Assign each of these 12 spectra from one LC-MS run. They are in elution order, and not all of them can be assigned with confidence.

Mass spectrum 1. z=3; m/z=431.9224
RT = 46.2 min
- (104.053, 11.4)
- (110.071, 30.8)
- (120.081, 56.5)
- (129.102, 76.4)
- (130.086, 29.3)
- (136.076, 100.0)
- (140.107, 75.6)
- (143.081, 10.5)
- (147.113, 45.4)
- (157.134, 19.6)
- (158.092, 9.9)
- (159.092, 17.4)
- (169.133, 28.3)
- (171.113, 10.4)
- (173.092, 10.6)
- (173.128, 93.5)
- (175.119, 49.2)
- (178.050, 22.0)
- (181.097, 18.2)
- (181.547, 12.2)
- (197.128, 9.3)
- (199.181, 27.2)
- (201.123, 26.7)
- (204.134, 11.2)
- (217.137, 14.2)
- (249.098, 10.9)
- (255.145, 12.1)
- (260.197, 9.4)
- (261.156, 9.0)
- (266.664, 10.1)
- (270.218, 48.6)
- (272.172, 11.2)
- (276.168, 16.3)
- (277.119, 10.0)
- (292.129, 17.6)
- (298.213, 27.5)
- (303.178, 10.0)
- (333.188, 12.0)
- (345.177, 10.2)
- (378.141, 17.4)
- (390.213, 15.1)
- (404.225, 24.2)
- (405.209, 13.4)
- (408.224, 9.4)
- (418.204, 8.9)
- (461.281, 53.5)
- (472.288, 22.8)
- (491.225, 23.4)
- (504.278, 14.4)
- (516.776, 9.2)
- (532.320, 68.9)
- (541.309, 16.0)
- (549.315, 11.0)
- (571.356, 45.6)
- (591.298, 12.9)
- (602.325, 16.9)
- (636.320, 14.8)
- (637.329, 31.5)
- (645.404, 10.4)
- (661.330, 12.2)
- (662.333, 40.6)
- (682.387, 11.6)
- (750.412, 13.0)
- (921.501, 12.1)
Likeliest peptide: K(prop)IYSTLAGTRK
Est. probability: 0.90
Molecular formula: C58H100N16O17
Calculated mass: 1292.7452 Da
Neutral mass: 1292.745 Da
Peak annotations: 129.10 (y1-18), 130.09 (y1-17), 136.08 (imm(Y)), 147.11 (y1), 157.13 (a1), 266.66 (y5^2), 270.22 (a2), 298.21 (b2), 461.28 (b3), 532.32 (y5), 645.40 (y6)

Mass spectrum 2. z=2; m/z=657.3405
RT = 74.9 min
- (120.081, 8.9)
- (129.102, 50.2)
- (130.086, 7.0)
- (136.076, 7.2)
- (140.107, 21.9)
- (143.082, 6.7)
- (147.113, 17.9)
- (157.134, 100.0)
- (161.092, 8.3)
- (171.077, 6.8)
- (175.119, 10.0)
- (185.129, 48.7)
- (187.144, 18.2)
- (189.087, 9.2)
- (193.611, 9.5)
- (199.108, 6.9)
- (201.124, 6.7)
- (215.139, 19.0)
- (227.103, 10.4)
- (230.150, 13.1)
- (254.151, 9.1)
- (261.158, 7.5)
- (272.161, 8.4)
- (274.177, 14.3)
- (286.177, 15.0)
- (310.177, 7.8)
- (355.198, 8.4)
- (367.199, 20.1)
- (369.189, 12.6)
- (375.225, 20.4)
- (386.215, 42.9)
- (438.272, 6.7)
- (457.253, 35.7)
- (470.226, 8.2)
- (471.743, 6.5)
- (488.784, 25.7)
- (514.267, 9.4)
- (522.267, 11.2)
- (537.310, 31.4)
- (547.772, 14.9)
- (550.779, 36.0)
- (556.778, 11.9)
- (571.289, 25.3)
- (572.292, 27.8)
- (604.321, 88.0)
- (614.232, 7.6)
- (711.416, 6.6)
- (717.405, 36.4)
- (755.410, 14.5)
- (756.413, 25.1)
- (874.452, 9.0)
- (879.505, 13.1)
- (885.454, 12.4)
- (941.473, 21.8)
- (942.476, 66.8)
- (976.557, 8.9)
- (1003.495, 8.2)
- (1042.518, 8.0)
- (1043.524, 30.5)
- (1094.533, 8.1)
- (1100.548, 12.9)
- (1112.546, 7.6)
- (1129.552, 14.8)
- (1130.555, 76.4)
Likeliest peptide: ALSTGEK(prop)GFGYK
Est. probability: 0.90
Molecular formula: C60H92N14O19
Calculated mass: 1312.6663 Da
Organism: Homo sapiens
Neutral mass: 1312.666 Da
Peak annotations: 120.08 (imm(F)), 129.10 (y1-18), 130.09 (y1-17), 136.08 (imm(Y)), 147.11 (y1), 157.13 (a2), 185.13 (b2), 254.15 (b3-18), 272.16 (b3), 310.18 (y2), 355.20 (b4-18), 367.20 (y3), 514.27 (y4), 571.29 (y5), 755.41 (y6), 941.47 (y8), 1042.52 (y9), 1129.55 (y10)

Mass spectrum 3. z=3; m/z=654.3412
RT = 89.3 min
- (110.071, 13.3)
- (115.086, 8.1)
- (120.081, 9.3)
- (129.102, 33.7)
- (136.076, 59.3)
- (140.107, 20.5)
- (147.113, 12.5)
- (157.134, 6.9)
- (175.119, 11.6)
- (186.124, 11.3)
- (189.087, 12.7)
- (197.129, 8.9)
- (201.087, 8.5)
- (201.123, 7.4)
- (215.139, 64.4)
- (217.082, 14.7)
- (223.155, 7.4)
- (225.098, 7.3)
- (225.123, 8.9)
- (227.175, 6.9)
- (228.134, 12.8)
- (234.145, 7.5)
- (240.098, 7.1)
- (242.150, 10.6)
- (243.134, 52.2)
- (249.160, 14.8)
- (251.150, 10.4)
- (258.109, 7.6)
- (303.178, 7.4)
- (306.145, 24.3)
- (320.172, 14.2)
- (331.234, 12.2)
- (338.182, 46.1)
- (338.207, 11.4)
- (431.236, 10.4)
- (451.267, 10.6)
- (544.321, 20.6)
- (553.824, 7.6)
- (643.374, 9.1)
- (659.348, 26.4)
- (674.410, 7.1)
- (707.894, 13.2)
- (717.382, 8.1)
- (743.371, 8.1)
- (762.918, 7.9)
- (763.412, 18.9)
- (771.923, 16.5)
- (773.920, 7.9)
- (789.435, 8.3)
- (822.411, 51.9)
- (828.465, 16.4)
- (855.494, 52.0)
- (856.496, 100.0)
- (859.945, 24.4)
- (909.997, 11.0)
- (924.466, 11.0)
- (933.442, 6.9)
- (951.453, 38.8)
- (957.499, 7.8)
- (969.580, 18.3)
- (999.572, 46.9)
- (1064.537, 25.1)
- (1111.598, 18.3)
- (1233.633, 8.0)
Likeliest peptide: LEGDLSLADKDVTAK(prop)DSK
Est. probability: 0.25
Next best: LEGDLSLADK(prop)DVTAKDSK (prob. 0.15)
Neutral mass: 1960.002 Da
Peak annotations, taking the likeliest candidate: 129.10 (y1-18), 147.11 (y1), 215.14 (a2), 225.12 (b2-18), 234.15 (y2), 243.13 (b2), 717.38 (y13^2), 773.92 (y14^2), 859.95 (y16^2), 924.47 (y17^2), 1233.63 (y11)

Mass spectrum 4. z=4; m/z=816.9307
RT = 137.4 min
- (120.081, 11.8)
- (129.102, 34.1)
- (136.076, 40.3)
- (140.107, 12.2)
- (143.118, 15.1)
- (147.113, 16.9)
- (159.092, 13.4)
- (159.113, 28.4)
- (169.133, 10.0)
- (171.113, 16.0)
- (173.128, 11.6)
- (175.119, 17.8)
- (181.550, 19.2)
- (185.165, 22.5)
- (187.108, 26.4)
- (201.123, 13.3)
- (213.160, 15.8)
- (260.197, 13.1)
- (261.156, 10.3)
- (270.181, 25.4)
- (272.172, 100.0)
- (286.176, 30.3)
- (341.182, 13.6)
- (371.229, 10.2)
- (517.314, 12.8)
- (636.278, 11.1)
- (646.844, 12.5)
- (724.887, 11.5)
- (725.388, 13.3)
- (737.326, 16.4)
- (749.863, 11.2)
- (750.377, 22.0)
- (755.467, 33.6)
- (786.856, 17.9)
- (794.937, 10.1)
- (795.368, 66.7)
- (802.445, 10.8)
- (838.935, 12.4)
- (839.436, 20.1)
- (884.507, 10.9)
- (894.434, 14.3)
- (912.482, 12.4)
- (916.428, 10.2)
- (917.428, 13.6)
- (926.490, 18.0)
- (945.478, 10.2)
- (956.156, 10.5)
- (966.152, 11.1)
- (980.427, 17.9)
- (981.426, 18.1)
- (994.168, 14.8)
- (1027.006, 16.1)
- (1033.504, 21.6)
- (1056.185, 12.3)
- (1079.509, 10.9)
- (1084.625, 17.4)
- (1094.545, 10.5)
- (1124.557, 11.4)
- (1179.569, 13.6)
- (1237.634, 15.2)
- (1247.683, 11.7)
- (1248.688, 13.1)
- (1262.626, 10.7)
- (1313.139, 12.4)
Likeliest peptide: not identified
Neutral mass: 3263.694 Da

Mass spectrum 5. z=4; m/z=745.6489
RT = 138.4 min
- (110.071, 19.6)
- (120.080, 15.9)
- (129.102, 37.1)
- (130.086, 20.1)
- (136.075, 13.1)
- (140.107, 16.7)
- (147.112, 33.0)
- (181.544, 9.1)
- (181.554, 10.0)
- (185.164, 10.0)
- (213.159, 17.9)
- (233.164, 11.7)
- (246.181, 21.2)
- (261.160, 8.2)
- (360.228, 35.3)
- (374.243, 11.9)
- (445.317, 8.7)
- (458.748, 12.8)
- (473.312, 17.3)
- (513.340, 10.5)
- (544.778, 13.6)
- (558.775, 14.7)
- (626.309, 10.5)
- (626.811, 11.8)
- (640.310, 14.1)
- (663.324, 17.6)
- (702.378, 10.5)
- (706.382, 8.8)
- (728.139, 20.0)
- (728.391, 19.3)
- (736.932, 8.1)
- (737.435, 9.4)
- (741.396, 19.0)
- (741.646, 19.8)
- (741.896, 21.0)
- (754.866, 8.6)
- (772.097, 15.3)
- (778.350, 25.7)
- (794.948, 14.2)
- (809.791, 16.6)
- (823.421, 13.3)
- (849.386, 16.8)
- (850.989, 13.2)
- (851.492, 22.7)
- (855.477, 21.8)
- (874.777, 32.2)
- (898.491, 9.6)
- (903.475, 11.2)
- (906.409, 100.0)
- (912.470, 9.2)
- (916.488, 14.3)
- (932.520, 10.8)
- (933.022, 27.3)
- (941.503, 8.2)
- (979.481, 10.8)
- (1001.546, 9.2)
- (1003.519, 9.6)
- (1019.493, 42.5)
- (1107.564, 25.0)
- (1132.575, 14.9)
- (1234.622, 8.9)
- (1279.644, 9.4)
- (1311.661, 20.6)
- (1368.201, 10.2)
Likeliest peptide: ASEEHLK(prop)QHYIDLK(prop)DRPFFPGLVK
Est. probability: 0.35
Neutral mass: 2978.566 Da
Peak annotations: 110.07 (imm(H)), 120.08 (imm(F)), 129.10 (y1-18), 130.09 (y1-17), 136.08 (imm(Y)), 147.11 (y1), 246.18 (y2), 513.34 (y5), 558.78 (b9^2), 640.31 (b10^2), 736.93 (y12^2), 737.44 (y12^2 iso1), 741.40 (p-17^4), 741.65 (p-17^4 iso1), 741.90 (p-17^4 iso2), 850.99 (y14^2), 851.49 (y14^2 iso1), 932.52 (y15^2), 979.48 (b8)

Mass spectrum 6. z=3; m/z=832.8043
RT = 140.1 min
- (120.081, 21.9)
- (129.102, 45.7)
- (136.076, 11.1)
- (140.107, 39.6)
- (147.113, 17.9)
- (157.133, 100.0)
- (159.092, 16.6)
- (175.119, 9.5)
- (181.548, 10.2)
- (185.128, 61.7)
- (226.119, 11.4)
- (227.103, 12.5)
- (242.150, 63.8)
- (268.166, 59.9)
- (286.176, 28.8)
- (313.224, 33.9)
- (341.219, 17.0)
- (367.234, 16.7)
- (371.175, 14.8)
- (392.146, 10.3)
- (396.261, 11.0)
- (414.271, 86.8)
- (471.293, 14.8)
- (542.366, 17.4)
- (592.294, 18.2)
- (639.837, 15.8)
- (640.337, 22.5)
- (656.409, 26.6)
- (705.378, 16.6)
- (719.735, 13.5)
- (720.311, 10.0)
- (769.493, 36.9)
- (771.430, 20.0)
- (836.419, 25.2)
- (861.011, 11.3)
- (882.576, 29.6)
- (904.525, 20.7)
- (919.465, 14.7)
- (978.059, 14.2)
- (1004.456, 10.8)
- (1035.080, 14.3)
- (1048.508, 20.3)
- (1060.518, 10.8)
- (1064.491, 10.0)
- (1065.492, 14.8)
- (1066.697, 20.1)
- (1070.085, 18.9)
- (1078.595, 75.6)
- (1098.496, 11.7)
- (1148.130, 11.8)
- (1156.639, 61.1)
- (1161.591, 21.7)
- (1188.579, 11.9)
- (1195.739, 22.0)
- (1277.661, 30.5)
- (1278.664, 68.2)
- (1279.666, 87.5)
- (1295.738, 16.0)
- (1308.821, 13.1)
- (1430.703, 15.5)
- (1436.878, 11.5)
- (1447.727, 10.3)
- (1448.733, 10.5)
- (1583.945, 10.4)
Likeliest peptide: ALGVSNFSHFQIEK(prop)LLNKPGLK
Est. probability: 0.90
Molecular formula: C116H186N30O31
Calculated mass: 2495.3900 Da
Organism: Homo sapiens
Neutral mass: 2495.391 Da
Peak annotations: 120.08 (imm(F)), 129.10 (y1-18), 147.11 (y1), 157.13 (a2), 185.13 (b2), 242.15 (b3), 268.17 (internal-PGL), 313.22 (a4), 341.22 (b4), 396.26 (y4-18), 414.27 (y4), 542.37 (y5), 656.41 (y6), 769.49 (y7), 771.43 (y20^3), 861.01 (y14^2), 882.58 (y8), 904.53 (y15^2), 978.06 (y16^2), 1035.08 (y17^2), 1060.52 (b10), 1066.70 (y9), 1070.09 (y18-17^2), 1078.60 (y18^2), 1148.13 (y20-17^2), 1156.64 (y20^2), 1188.58 (b11), 1195.74 (y10), 1308.82 (y11), 1430.70 (b13), 1436.88 (y12), 1583.95 (y13)

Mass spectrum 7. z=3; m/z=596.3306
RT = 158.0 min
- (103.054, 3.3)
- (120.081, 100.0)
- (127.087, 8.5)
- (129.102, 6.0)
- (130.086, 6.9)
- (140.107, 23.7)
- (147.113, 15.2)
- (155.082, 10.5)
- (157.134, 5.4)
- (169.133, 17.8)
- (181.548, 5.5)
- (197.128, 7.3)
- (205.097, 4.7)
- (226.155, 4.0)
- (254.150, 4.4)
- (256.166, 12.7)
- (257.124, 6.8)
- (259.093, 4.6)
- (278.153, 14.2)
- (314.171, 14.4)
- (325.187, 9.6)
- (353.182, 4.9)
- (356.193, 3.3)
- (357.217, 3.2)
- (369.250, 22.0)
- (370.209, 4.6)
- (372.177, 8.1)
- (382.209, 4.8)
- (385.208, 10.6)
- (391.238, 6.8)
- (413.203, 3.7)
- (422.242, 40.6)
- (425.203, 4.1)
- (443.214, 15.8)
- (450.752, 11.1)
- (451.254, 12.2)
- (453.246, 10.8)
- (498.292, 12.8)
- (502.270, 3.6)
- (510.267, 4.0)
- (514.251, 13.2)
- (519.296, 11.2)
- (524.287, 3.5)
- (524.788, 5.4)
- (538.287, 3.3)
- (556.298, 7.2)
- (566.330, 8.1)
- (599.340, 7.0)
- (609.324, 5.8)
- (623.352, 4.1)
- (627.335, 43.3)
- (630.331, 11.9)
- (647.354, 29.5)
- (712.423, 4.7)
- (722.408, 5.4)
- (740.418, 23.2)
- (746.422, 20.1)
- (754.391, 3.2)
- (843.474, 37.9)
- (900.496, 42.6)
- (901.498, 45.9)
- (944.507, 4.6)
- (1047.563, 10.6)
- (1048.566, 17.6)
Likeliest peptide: IAK(prop)EEIFGPVQQIMK
Est. probability: 0.85
Molecular formula: C82H135N19O23S
Calculated mass: 1785.9699 Da
Organism: Homo sapiens
Neutral mass: 1785.970 Da
Peak annotations: 120.08 (imm(F)), 127.09 (internal-GP-28), 129.10 (y1-18), 130.09 (y1-17), 147.11 (y1), 155.08 (internal-GP), 157.13 (a2), 169.13 (internal-PV-28), 197.13 (internal-PV), 205.10 (internal-FG), 254.15 (internal-GPV), 256.17 (internal-AK(prop)), 257.12 (internal-QQ), 259.09 (internal-EE), 278.15 (y2), 314.17 (b5^2), 325.19 (internal-PVQ), 356.19 (internal-VQQ), 369.25 (b3), 370.21 (internal-QQI), 372.18 (internal-EEI), 382.21 (internal-GPVQ), 385.21 (internal-AK(prop)E), 391.24 (y3), 422.24 (y7^2), 425.20 (internal-K(prop)EE-18), 443.21 (internal-K(prop)EE), 450.75 (y8^2), 451.25 (y8^2 iso1), 453.25 (internal-PVQQ), 498.29 (b4), 502.27 (y4-17), 514.25 (internal-AK(prop)EE), 519.30 (y4), 524.29 (y9^2), 556.30 (internal-K(prop)EEI), 566.33 (internal-PVQQI), 599.34 (a5), 609.32 (b5-18), 627.34 (b5), 630.33 (y5-17), 647.35 (y5), 712.42 (a6), 722.41 (b6-18), 740.42 (b6), 746.42 (y6), 843.47 (y7), 900.50 (y8), 901.50 (y8 iso1), 944.51 (b8), 1047.56 (y9)

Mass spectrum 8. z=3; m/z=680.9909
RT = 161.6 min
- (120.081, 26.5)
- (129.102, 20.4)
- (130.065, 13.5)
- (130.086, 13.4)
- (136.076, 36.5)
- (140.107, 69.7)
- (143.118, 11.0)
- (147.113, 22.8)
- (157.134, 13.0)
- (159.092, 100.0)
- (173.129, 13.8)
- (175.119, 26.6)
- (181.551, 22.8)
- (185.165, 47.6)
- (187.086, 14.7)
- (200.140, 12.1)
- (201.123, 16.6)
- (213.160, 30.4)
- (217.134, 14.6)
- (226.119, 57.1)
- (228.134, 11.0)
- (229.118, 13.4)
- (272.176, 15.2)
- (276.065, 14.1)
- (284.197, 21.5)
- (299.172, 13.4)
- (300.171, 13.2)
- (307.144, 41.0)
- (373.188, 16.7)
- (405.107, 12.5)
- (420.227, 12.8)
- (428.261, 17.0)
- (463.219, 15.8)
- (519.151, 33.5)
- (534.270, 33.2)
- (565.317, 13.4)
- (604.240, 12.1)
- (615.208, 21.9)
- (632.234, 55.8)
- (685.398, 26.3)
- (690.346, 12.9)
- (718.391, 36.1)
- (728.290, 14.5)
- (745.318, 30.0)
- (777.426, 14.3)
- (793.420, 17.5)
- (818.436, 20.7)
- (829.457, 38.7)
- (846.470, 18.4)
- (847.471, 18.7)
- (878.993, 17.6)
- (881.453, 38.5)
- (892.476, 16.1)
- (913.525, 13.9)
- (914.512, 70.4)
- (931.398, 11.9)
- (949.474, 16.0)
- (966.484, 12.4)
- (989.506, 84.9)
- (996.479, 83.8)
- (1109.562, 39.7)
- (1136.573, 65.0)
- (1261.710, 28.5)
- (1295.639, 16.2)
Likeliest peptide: C(cam)DENILWLDYK(prop)NIC(cam)K picked at isotope +1
Est. probability: 0.90
Molecular formula: C90H138N22O28S2
Calculated mass: 2038.9492 Da
Organism: Homo sapiens
Neutral mass: 2039.951 Da (M+1 peak)
Peak annotations: 129.10 (y1-18), 130.09 (y1-17), 136.08 (imm(Y)), 147.11 (y1), 159.09 (imm(W)), 276.07 (b2), 307.14 (y2), 405.11 (b3), 420.23 (y3), 463.22 (internal-DYK(prop)), 519.15 (b4), 534.27 (y4), 604.24 (a5), 615.21 (b5-17), 632.23 (b5), 718.39 (y5), 728.29 (b6-17), 745.32 (b6), 818.44 (y12^2), 881.45 (y6), 931.40 (b7), 996.48 (y7), 1109.56 (y8), 1295.64 (y9)

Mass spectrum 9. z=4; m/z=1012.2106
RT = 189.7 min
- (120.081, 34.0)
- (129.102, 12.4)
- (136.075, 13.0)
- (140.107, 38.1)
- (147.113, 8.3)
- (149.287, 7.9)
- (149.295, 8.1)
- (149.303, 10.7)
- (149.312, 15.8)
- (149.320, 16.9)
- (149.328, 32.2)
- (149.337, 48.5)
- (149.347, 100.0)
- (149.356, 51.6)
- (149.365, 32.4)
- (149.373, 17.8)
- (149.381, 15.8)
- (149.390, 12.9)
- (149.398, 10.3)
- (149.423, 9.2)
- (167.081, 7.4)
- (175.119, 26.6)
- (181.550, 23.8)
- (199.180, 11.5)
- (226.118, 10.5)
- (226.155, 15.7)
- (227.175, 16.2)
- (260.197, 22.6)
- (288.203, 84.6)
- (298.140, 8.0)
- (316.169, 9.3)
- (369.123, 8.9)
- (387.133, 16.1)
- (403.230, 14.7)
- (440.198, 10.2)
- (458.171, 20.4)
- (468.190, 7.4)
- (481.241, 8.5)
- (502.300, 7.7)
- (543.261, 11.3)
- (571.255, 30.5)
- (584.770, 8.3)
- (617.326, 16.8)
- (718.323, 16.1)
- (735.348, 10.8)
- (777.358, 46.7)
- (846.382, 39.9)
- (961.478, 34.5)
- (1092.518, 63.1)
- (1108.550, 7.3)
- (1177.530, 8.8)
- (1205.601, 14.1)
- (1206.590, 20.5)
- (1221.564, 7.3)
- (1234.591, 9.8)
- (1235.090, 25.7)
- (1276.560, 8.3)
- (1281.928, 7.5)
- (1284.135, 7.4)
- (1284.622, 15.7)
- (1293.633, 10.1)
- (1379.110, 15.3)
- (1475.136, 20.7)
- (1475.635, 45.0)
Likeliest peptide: C(cam)PEALFQPSFLGMESC(cam)GIHETTFNSIMK(prop)C(cam)DVDIR
Est. probability: 0.40
Neutral mass: 4044.813 Da
Peak annotations: 120.08 (imm(F)), 175.12 (y1), 288.20 (y2), 298.14 (internal-PEA), 369.12 (b3-18), 387.13 (b3), 403.23 (y3), 458.17 (b4), 481.24 (y7^2), 502.30 (y4), 543.26 (a5), 571.26 (b5), 617.33 (y5), 718.32 (b6), 777.36 (y6), 846.38 (b7), 961.48 (y7), 1092.52 (y8), 1177.53 (b10), 1205.60 (y9)

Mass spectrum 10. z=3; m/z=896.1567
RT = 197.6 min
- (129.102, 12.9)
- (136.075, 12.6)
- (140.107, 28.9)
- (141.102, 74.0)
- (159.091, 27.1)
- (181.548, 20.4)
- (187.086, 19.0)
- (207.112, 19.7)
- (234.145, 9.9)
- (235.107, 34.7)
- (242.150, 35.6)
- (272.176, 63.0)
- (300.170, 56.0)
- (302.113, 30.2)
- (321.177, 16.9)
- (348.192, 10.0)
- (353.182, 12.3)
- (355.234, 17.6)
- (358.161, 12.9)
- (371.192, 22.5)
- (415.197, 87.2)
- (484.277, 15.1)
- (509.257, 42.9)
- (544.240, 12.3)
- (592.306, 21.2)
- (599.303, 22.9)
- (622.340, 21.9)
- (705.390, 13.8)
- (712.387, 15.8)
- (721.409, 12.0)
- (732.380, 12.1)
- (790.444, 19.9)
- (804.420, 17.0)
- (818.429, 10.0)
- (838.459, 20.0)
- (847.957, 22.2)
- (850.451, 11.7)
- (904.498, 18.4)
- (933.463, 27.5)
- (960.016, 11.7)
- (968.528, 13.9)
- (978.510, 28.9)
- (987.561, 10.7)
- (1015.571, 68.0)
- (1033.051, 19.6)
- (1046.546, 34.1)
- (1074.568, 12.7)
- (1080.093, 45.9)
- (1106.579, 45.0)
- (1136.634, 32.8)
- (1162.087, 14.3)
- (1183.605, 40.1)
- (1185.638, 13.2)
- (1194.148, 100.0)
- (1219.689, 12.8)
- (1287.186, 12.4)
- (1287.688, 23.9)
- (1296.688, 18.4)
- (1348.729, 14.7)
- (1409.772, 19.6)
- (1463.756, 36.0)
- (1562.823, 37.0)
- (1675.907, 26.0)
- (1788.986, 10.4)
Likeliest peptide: IWDLEGK(prop)IIVDELKQEVISTSSK
Est. probability: 0.90
Molecular formula: C121H200N28O40
Calculated mass: 2685.4477 Da
Organism: Homo sapiens
Neutral mass: 2685.448 Da
Peak annotations: 129.10 (y1-18), 159.09 (imm(W)), 234.15 (y2), 242.15 (internal-GK(prop)), 272.18 (a2), 300.17 (b2), 302.11 (internal-WD), 321.18 (y3), 353.18 (internal-EGK(prop)-18), 355.23 (internal-GK(prop)I), 358.16 (internal-DLE), 371.19 (internal-EGK(prop)), 415.20 (b3), 484.28 (internal-LEGK(prop)), 509.26 (y5), 544.24 (internal-WDLE), 622.34 (y6), 721.41 (y7), 732.38 (y13^2), 838.46 (y15^2), 850.45 (y8), 978.51 (y9), 1015.57 (y18^2), 1080.09 (y19^2), 1136.63 (y20^2), 1185.64 (y21-17^2), 1194.15 (y21^2), 1219.69 (y11), 1287.19 (y22^2), 1287.69 (y22^2 iso1), 1348.73 (y12), 1463.76 (y13), 1562.82 (y14), 1675.91 (y15), 1788.99 (y16)

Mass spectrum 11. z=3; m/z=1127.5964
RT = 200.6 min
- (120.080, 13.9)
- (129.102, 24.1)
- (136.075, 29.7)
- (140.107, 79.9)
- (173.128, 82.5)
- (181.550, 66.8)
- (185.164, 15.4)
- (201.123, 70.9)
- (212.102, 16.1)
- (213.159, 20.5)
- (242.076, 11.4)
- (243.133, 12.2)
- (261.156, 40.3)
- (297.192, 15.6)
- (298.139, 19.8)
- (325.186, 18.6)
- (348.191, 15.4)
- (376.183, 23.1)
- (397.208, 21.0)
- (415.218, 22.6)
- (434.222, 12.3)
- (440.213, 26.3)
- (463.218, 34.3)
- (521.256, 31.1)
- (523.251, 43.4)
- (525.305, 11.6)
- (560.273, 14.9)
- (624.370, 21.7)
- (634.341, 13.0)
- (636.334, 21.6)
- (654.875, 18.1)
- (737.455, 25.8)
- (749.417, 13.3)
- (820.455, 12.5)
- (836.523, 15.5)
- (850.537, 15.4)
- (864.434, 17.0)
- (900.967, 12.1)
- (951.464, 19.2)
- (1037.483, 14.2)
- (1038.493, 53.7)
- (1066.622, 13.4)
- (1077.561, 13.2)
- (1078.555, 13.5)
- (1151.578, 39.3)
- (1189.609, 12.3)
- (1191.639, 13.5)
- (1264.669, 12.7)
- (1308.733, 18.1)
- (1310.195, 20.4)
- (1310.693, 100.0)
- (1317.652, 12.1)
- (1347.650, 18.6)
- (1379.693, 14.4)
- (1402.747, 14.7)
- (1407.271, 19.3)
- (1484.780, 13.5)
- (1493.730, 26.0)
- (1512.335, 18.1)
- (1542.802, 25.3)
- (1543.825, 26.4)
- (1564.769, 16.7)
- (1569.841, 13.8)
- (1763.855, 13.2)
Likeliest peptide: SIVNYK(prop)PK(prop)IDQLEGDHQLIQEALIFDNK
Est. probability: 0.40
Neutral mass: 3379.767 Da
Peak annotations: 120.08 (imm(F)), 129.10 (y1-18), 136.08 (imm(Y)), 173.13 (a2), 201.12 (b2), 261.16 (y2), 376.18 (y3), 397.21 (b4-17), 523.25 (y4), 560.27 (b5-17), 636.33 (y5), 749.42 (y6), 820.46 (y7), 1077.56 (y9), 1078.56 (y9 iso1), 1310.69 (y22^2), 1402.75 (y23^2)

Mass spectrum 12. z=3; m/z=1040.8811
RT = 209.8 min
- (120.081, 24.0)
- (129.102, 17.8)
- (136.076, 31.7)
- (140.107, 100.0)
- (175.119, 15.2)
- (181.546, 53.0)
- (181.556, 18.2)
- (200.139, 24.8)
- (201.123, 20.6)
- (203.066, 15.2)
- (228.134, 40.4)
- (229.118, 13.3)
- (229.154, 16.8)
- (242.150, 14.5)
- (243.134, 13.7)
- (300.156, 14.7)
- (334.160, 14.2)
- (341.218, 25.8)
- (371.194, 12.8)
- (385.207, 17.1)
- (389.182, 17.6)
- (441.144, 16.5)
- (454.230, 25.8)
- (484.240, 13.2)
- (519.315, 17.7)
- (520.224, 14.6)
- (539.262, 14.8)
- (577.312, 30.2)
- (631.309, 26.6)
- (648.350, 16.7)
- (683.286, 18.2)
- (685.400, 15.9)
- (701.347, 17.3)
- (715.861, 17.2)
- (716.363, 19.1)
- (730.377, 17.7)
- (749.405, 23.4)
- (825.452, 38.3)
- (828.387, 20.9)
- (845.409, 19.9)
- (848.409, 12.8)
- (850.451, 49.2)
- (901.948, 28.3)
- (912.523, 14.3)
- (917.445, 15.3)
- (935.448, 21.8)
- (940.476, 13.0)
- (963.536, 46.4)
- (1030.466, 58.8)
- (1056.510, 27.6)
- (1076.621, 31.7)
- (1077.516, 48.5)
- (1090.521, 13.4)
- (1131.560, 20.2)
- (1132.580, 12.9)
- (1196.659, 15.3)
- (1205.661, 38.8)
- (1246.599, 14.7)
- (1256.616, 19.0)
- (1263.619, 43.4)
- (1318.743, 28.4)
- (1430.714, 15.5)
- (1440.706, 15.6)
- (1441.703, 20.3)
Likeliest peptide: VIGMHYFSPVDK(prop)MQLLEIITTEK(prop)TSK
Est. probability: 0.85
Molecular formula: C142H230N32O42S2
Calculated mass: 3119.6287 Da
Organism: Homo sapiens
Neutral mass: 3119.621 Da
Peak annotations: 120.08 (imm(F)), 129.10 (y1-18), 136.08 (imm(Y)), 519.32 (y4), 648.35 (y5), 701.35 (b6), 715.86 (b12^2), 716.36 (b12^2 iso1), 749.41 (y6), 845.41 (b14^2), 848.41 (b7), 850.45 (y7), 901.95 (b15^2), 935.45 (b8), 963.54 (y8), 1076.62 (y9), 1131.56 (b10), 1205.66 (y10), 1246.60 (b11), 1318.74 (y11), 1430.71 (b12)

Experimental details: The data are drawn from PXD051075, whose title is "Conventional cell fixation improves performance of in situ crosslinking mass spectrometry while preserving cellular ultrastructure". Species in the dataset: Escherichia coli and Homo sapiens. Sample details: strain: A549; material: cells; treatment: no fixation; dose: 1 mM labeling reagent; time: 30 min labeling; medium: Ham's F-12K with 10% FBS. The digest was prepared with trypsin. Acquired on Orbitrap Eclipse with HCD.